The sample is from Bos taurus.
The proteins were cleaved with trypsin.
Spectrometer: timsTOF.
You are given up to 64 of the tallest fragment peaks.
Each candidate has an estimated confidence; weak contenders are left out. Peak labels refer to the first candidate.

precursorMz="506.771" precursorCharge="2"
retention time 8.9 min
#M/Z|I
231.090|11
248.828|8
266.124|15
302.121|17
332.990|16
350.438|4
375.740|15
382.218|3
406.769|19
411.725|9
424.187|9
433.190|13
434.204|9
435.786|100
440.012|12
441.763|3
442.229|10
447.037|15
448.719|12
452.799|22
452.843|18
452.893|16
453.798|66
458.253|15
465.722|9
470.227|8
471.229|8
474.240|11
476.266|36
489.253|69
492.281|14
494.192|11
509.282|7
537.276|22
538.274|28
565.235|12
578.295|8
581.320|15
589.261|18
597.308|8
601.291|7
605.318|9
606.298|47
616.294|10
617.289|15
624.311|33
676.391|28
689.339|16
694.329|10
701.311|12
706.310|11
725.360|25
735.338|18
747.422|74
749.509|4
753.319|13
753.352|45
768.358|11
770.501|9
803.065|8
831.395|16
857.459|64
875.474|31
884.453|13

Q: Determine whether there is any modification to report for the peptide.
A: Nope.

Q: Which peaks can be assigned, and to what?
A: 476.266 = y4; 676.391 = y6 +SI; 747.422 = y7 +A; 875.474 = y8 +Q; 266.124 = b2 +HQ; 424.187 = b4 +AS; 537.276 = b5 +I; 624.311 = b6 +S; 753.352 = b7 +E; 458.253 = y4-H2O; 857.459 = y8-H2O; 606.298 = b6-H2O; 735.338 = b7-H2O; 509.282 = a5; 725.360 = a7

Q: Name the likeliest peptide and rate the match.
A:
  HQASISELK - confident

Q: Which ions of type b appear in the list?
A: b2, b4, b5, b6 and b7.

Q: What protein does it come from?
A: Protein 4.1 (EPB41L2, A0A3Q1LWK1), residues 632 to 640.

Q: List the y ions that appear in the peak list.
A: y4, y6, y7 and y8.